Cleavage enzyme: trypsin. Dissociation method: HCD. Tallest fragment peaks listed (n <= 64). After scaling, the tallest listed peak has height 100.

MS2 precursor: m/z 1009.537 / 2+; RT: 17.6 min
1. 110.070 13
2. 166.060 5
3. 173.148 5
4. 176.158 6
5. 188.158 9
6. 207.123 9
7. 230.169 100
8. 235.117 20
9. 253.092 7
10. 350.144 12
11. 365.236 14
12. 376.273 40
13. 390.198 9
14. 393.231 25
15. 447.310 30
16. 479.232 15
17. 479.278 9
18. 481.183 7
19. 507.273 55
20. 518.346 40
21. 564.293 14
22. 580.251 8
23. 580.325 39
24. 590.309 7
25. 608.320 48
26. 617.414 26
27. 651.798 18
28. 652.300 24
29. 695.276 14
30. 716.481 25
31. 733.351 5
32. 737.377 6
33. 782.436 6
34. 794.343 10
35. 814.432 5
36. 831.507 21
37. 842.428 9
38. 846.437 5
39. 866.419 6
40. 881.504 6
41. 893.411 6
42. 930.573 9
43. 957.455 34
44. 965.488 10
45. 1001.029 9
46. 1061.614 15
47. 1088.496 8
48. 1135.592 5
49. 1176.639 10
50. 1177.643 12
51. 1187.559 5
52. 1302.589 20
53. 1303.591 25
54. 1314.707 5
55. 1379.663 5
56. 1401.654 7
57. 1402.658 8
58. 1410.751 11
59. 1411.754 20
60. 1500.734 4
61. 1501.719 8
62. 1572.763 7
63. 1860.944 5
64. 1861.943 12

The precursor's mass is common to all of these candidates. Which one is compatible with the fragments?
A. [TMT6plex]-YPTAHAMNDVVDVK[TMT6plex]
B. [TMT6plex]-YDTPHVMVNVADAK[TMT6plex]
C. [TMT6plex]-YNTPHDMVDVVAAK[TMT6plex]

Choose C, [TMT6plex]-YNTPHDMVDVVAAK[TMT6plex].

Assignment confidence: 99%
Labelled peaks: 376.273 -> y1 | 447.310 -> y2 | 518.346 -> y3 | 617.414 -> y4 | 716.481 -> y5 | 831.507 -> y6 | 930.573 -> y7 | 1061.614 -> y8 | 1176.639 -> y9 | 1410.751 -> y11 | 393.231 -> b1 | 507.273 -> b2 | 608.320 -> b3 | 842.428 -> b5 | 957.455 -> b6 | 1088.496 -> b7 | 1187.559 -> b8 | 1302.589 -> b9 | 651.798 -> b9^2+ | 1401.654 -> b10 | 1500.734 -> b11 | 590.309 -> b3-18 | 365.236 -> a1 | 479.278 -> a2 | 580.325 -> a3 | 814.432 -> a5 | 1001.029 -> prec-17^2+ | 207.123 -> internal-PH-28 | 235.117 -> internal-PH | 253.092 -> internal-HD | 350.144 -> internal-PHD | 481.183 -> internal-PHDM | 580.251 -> internal-PHDMV | 695.276 -> internal-PHDMVD | 110.070 -> immonium H | 230.169 -> whole tag | 652.300 -> b9^2+ iso1 | 1177.643 -> y9 iso1 | 1303.591 -> b9 iso1 | 1402.658 -> b10 iso1